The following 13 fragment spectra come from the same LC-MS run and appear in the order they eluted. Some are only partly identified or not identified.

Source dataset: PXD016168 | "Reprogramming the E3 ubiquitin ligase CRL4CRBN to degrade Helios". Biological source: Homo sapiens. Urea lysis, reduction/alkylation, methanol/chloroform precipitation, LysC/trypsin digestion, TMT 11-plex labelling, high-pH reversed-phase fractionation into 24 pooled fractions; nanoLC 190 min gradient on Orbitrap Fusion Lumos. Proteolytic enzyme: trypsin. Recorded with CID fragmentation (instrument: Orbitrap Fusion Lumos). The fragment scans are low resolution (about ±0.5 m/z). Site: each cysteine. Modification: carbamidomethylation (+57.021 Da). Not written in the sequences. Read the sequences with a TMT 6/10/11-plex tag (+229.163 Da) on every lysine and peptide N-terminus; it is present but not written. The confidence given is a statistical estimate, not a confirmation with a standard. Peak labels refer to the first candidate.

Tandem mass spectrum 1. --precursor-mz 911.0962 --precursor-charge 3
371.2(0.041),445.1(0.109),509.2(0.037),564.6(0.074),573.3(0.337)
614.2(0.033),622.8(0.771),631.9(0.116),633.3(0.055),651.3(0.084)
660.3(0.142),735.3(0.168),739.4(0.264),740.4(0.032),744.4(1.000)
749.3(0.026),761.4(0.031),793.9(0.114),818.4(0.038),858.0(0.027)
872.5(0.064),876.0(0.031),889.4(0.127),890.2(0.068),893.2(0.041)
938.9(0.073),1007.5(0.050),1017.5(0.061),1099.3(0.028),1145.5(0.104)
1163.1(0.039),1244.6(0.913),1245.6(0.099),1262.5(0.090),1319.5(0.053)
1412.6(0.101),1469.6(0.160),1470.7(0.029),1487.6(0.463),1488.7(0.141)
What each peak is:
- y3, 371.2
- y7, 739.4
- y9, 1007.5
- y12, 1262.5
- y12 2+, 631.9
- y13, 1319.5
- y13 2+, 660.3
- y15, 1487.6
- y15 2+, 744.4
- y16 2+, 793.9
- y17 2+, 858.0
- b4, 761.4
- b5, 818.4
- b6, 889.4
- b6 2+, 445.1
- b7, 1017.5
- b7 2+, 509.2
- b8, 1145.5
- b9, 1244.6
- b11, 1412.6
- b12, 1469.6
- y13-H2O 2+, 651.3
- a3, 573.3
- b9 2+ or y12-H2O 2+, 622.8
- b12 2+ or y15-H2O 2+, 735.3
- y7 isotope, 740.4
- b6 isotope, 890.2
- b9 isotope, 1245.6
- b12 isotope, 1470.7
- y15 isotope, 1488.7
Proposed peptide: QENCGAQQVPAGPGTST(ph)PPSSPVR
Match confidence: uncertain
Close rivals: QENCGAQQVPAGPGTS(ph)TPPSSPVR [outside chance]; QENCGAQQVPAGPGTSTPPSS(ph)PVR [outside chance]
The site of the modification is ambiguous.
Taxon: Homo sapiens

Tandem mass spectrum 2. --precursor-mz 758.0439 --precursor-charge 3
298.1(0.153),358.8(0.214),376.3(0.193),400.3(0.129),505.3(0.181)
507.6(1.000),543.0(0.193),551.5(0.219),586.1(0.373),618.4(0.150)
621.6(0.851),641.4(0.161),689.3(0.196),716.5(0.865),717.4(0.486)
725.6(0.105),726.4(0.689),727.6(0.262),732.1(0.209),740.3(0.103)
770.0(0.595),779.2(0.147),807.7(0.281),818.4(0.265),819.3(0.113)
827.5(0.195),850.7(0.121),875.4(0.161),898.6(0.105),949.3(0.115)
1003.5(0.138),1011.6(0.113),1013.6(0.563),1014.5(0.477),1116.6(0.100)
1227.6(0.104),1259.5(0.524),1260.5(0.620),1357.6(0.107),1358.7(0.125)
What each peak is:
- y1, 376.3
- y4, 716.5
- y4 2+, 358.8
- y7, 1013.6
- y7 2+, 507.6
- y8 2+, 543.0
- y11, 1357.6
- b5, 689.3
- b6, 818.4
- b9 2+, 551.5
- b11, 1259.5
- b14 2+, 779.2
- y6-H2O, 898.6
- b14-H2O 2+, 770.0
- y9 2+ or b10-H2O 2+, 586.1
- y10 2+ or b11-H2O 2+, 621.6
- b15 2+ or y5-H2O, 827.5
- b17 2+ or y17-NH3 2+, 949.3
- y4 isotope, 717.4
- b6 isotope, 819.3
Proposed peptide: EN(deam)GGTEPDASAPAEPGWK
Match confidence: probable
Mods: deamidation on N2 | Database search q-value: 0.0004 | Taxon: Homo sapiens

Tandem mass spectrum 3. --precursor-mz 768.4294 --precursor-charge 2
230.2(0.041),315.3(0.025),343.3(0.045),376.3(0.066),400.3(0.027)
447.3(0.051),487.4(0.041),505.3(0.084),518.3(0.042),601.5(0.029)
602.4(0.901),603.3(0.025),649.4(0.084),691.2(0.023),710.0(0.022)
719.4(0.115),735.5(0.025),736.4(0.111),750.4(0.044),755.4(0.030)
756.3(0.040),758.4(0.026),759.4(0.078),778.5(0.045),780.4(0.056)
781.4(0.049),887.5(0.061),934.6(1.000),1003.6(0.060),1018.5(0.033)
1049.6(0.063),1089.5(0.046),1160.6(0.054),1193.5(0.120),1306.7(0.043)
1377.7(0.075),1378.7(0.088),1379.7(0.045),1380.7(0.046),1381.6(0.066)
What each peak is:
- y1, 376.3
- y2, 447.3
- y3, 518.3
- y4, 649.4
- y5, 778.5
- y7, 934.6
- y8, 1049.6
- y10, 1193.5
- b1, 343.3
- b2, 400.3
- b3, 487.4
- b4, 602.4
- b6, 758.4
- b7, 887.5
- b8, 1018.5
- b9, 1089.5
- b10, 1160.6
- a1, 315.3
- p-H2O 2+, 759.4
- b4 isotope, 603.3
Proposed peptide: IGSN(deam)GVEMAAK
Match confidence: secure
Mods: deamidation on N4 | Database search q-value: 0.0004 | Taxon: Homo sapiens

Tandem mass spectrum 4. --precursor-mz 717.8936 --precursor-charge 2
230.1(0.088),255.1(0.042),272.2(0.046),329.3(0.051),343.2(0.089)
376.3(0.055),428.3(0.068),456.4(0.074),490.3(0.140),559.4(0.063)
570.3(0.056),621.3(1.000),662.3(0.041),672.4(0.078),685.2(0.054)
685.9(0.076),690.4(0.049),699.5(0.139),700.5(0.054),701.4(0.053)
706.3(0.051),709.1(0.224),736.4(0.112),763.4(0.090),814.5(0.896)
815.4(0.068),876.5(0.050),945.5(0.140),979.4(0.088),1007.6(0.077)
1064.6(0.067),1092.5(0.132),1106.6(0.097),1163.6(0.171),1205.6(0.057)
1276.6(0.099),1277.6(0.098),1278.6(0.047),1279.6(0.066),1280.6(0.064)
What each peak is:
- y2, 272.2
- y5, 621.3
- y6, 736.4
- y8, 979.4
- y8 2+, 490.3
- y9, 1092.5
- b1, 343.2
- b2, 456.4
- b3, 570.3
- b4, 699.5
- b5, 814.5
- b7, 1064.6
- b8, 1163.6
- y2-NH3, 255.1
- a2, 428.3
- p-H2O 2+, 709.1
- b4 isotope, 700.5
- b5 isotope, 815.4
Proposed peptide: LLNEN(deam)SYVPR
Match confidence: secure
Mods: deamidation on N5 | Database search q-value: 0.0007 | Taxon: Homo sapiens

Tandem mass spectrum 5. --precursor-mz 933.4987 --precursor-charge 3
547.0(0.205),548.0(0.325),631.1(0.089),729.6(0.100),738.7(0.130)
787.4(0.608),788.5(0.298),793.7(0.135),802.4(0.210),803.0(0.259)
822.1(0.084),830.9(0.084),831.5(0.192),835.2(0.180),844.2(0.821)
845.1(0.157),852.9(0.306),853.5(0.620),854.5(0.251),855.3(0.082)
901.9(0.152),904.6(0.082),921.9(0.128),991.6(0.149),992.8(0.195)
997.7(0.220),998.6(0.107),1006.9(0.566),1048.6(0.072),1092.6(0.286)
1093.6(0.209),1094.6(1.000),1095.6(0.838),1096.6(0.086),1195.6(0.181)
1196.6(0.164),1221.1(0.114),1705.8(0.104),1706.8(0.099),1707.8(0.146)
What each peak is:
- y7, 787.4
- y10, 1094.6
- y10 2+, 548.0
- y11, 1195.6
- y17 2+, 904.6
- b7, 991.6
- b8, 1092.6
- b8 2+, 547.0
- b10 2+, 631.1
- b12 2+, 738.7
- b13 2+, 802.4
- b14 2+, 852.9
- b15 2+, 901.9
- b17 2+, 1006.9
- b21 2+, 1221.1
- b12-H2O 2+, 729.6
- b14-H2O 2+, 844.2
- b17-H2O 2+ or y9, 997.7
- y7 isotope, 788.5
- b8 isotope, 1093.6
- y10 isotope, 1095.6
- y11 isotope, 1196.6
Proposed peptide: PSQLQAHTPASQQTPPLPPYASPR
Match confidence: probable
Mods: only the fixed ones | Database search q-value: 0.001 | Taxon: Homo sapiens

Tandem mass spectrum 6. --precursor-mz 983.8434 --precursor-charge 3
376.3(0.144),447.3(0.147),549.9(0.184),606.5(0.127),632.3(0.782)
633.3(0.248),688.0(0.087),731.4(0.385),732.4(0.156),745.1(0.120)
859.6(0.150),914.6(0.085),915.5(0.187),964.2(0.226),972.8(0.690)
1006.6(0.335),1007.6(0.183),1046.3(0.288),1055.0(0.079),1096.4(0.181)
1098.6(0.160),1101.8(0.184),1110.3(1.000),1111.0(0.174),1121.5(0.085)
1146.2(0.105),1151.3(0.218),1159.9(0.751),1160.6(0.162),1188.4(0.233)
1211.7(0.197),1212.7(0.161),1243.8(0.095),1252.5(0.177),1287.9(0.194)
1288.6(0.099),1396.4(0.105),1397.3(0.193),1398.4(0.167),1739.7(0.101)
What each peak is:
- y1, 376.3
- y2, 447.3
- y4, 632.3
- y5, 731.4
- y6, 859.6
- y7, 1006.6
- y8, 1121.5
- b8, 1098.6
- b8 2+, 549.9
- b9, 1211.7
- b9 2+, 606.5
- b10 2+, 688.0
- b11 2+, 745.1
- b15 2+, 972.8
- b16 2+, 1046.3
- b17 2+, 1110.3
- b18 2+, 1159.9
- b20 2+, 1252.5
- b21 2+, 1287.9
- y19 2+ or b19 2+, 1188.4
- y4 isotope, 633.3
- y5 isotope, 732.4
- y7 isotope, 1007.6
- b9 isotope, 1212.7
Proposed peptide: TSRPENAIIYNNN(-nh3)EDFQVGQAK
Match confidence: outside chance
Close rivals: TSRPENAIIYNN(-nh3)NEDFQVGQAK [outside chance]; TSRPENAIIYN(-nh3)NNEDFQVGQAK [outside chance]
The site of the modification is ambiguous.

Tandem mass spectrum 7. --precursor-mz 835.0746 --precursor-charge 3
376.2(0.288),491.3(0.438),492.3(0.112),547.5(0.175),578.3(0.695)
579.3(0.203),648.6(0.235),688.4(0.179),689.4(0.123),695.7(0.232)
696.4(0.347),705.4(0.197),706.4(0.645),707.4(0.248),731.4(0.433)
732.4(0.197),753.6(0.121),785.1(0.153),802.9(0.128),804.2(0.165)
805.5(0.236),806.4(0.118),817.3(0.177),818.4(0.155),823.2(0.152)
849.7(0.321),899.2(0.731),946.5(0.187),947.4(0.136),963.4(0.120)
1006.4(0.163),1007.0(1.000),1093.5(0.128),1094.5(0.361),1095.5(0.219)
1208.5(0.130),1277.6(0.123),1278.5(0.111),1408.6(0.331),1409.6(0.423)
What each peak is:
- y1, 376.2
- y2, 491.3
- y3, 578.3
- y4, 706.4
- y5, 805.5
- y7, 1094.5
- y10, 1409.6
- b5, 731.4
- b7, 946.5
- b8, 1093.5
- b9, 1208.5
- b10 2+, 648.6
- b11, 1408.6
- b12 2+, 785.1
- b13 2+, 849.7
- b14 2+, 899.2
- b15 2+, 963.4
- b16 2+, 1006.4
- y4-H2O, 688.4
- b10-H2O or y9-NH3, 1277.6
- y2 isotope, 492.3
- y3 isotope, 579.3
- y4 isotope, 707.4
- b5 isotope, 732.4
- y5 isotope, 806.4
- b7 isotope, 947.4
- y7 isotope, 1095.5
Proposed peptide: EGDTVSQFDSICEVQSDK picked at isotope +1
Match confidence: secure
Mods: only the fixed ones | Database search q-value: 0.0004 | Taxon: Homo sapiens

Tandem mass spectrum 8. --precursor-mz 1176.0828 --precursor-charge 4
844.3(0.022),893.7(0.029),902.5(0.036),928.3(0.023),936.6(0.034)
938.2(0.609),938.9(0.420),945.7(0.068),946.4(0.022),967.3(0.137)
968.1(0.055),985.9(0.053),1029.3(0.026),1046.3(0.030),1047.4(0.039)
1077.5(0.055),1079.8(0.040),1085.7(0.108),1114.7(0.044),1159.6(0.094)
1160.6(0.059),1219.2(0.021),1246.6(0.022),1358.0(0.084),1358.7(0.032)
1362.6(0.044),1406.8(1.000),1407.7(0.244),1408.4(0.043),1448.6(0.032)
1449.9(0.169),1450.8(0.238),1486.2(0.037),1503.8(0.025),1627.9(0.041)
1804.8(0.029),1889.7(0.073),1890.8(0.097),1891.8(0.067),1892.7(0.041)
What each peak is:
- y5, 844.3
- y9, 1503.8
- y21 2+, 1358.0
- y22 3+, 938.2
- y23 2+, 1449.9
- y31 3+, 1219.2
- b7, 1046.3
- b8, 1159.6
- b9, 1246.6
- b11, 1448.6
- b16, 1889.7
- y23 3+ or y13 2+, 967.3
- b8 isotope, 1160.6
- b16 isotope, 1890.8
Proposed peptide: DPSCQTQISDSPADASPPTGLPDAEDSEVSSQKPIEEK picked at isotope +1
Match confidence: probable
Mods: only the fixed ones | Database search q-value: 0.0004 | Taxon: Homo sapiens

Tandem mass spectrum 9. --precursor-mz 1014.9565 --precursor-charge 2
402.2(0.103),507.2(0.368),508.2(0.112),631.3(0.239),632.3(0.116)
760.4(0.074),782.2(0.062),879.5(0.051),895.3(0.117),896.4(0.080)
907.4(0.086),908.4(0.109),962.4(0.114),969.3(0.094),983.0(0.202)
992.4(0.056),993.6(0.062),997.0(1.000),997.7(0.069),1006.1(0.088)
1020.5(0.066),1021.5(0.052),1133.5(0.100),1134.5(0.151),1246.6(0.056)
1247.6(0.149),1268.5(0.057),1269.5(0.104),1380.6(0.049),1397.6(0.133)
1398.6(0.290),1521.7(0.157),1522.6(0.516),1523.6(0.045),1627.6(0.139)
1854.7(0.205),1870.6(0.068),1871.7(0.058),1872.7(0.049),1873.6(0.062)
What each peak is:
- y4, 507.2
- y6, 782.2
- y7, 895.3
- y10, 1268.5
- y11, 1397.6
- b2, 402.2
- b4, 631.3
- b5, 760.4
- b6, 907.4
- b7, 1020.5
- b8, 1133.5
- b9, 1246.6
- b11, 1521.7
- y11-NH3, 1380.6
- a6, 879.5
- a7, 992.4
- y4 isotope, 508.2
- b4 isotope, 632.3
- y7 isotope, 896.4
- b7 isotope, 1021.5
Proposed peptide: GDNDEFLLLCDGCDR picked at isotope +1
Match confidence: secure
Mods: only the fixed ones | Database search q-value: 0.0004 | Taxon: Homo sapiens

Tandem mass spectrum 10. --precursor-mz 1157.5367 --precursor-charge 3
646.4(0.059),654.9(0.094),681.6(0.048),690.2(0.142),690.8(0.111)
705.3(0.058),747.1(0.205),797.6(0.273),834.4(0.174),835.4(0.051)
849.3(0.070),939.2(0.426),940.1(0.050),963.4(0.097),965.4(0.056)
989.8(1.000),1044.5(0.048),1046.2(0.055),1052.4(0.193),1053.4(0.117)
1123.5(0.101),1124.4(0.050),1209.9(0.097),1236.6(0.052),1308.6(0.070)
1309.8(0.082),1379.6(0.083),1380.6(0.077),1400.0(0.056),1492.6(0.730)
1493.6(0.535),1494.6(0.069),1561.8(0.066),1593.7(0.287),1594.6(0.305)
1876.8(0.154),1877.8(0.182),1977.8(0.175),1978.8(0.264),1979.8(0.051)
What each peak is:
- y6, 705.3
- y7, 834.4
- y8, 965.4
- y9, 1052.4
- y10, 1123.5
- y11, 1236.6
- y17, 1876.8
- y17 2+, 939.2
- y18, 1977.8
- y18 2+, 989.8
- y19 2+, 1046.2
- b6, 849.3
- b7, 963.4
- b10, 1308.6
- b10 2+, 654.9
- b11, 1379.6
- b11 2+, 690.2
- b12, 1492.6
- b12 2+, 747.1
- b13, 1593.7
- b13 2+, 797.6
- b21 2+, 1209.9
- b23-H2O 2+, 1309.8
- y7 isotope, 835.4
- y9 isotope, 1053.4
- y10 isotope, 1124.4
- b11 isotope, 1380.6
- b12 isotope, 1493.6
- b13 isotope, 1594.6
- y17 isotope, 1877.8
- y18 isotope, 1978.8
Proposed peptide: SM(ox)ANEANSEEAITPQQSAELASMELNESSR picked at isotope +1
Match confidence: probable
Mods: oxidation on M2 | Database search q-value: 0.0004 | Taxon: Homo sapiens

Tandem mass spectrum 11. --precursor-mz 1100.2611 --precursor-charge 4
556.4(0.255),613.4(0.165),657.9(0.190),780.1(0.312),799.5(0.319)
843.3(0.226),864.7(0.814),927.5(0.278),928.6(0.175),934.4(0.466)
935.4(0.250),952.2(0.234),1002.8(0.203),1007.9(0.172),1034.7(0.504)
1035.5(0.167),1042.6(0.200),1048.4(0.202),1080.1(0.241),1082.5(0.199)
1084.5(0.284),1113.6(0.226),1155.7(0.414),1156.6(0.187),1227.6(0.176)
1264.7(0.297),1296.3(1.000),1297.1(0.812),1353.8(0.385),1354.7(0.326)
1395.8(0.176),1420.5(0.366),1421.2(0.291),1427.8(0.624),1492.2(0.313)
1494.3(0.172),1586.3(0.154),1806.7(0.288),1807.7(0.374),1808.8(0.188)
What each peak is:
- y9, 934.4
- y10, 1048.4
- y19 2+, 1034.7
- y24 2+, 1296.3
- y24 3+, 864.7
- y25 2+, 1353.8
- b3, 556.4
- b4, 613.4
- b5, 799.5
- b6, 927.5
- b7, 1042.6
- b8, 1113.6
- b9, 1227.6
- b14, 1806.7
- b24 2+, 1420.5
- y12 2+ or b10 2+, 657.9
- y7 or y14 2+, 780.1
- b6 isotope, 928.6
- y9 isotope, 935.4
- b14 isotope, 1807.7
Proposed peptide: NVLGWQDANSTEFDPTTSHPVVVDM(ox)PEHNPGQMGGTMR picked at isotope +1
Match confidence: favoured

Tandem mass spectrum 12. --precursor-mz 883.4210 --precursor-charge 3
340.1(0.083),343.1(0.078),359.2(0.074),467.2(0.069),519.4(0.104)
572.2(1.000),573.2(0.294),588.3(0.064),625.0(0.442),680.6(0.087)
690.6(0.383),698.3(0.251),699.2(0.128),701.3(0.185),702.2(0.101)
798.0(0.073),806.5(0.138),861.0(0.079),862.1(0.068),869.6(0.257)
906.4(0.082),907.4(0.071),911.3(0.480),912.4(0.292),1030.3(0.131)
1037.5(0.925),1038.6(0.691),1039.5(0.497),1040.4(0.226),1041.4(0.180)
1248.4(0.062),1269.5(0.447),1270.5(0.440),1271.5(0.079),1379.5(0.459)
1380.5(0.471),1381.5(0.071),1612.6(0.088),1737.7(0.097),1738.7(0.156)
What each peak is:
- y7, 572.2
- y12, 911.3
- y16, 1269.5
- b1, 343.1
- b7, 906.4
- b8, 1037.5
- b8 2+, 519.4
- b11, 1248.4
- b11 2+, 625.0
- b12, 1379.5
- b16, 1737.7
- b16 2+, 869.6
- b21-H2O 2+ or b21-NH3 2+, 1030.3
- y7 isotope, 573.2
- y12 isotope, 912.4
- b8 isotope, 1038.6
- y16 isotope, 1270.5
- b12 isotope, 1380.5
Proposed peptide: LYQSAGGMPGGMPGGFPGGGAPPSGGAS
Match confidence: probable
Mods: only the fixed ones | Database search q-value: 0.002 | Taxon: Homo sapiens

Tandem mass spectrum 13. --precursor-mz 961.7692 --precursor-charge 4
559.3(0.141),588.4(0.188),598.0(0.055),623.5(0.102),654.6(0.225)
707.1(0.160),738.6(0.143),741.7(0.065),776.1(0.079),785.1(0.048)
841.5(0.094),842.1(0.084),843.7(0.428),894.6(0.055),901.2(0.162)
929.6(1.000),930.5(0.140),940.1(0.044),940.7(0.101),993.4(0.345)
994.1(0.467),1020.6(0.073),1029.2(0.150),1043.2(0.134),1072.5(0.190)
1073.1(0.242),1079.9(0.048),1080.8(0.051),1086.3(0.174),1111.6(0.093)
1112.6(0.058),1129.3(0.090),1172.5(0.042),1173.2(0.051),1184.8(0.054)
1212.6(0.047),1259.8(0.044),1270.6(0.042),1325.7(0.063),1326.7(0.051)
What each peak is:
- y3, 588.4
- y7 2+, 623.5
- y9 2+, 738.6
- y11 2+, 843.7
- y12 2+, 901.2
- y13 2+, 929.6
- y15 2+, 1029.2
- y16 2+, 1072.5
- y17 2+, 1129.3
- y20 2+, 1259.8
- b3, 559.3
- b9, 1111.6
- b10, 1212.6
- b11, 1325.7
- b12 2+, 707.1
- b18 2+, 993.4
- b20 2+, 1079.9
- b15-H2O 2+, 841.5
- b9 isotope, 1112.6
- b11 isotope, 1326.7
Proposed peptide: SIEPGGIDITLSSSLSQAGDPITEGNKEPDK picked at isotope +1
Match confidence: probable
Mods: only the fixed ones | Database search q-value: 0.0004 | Taxon: Homo sapiens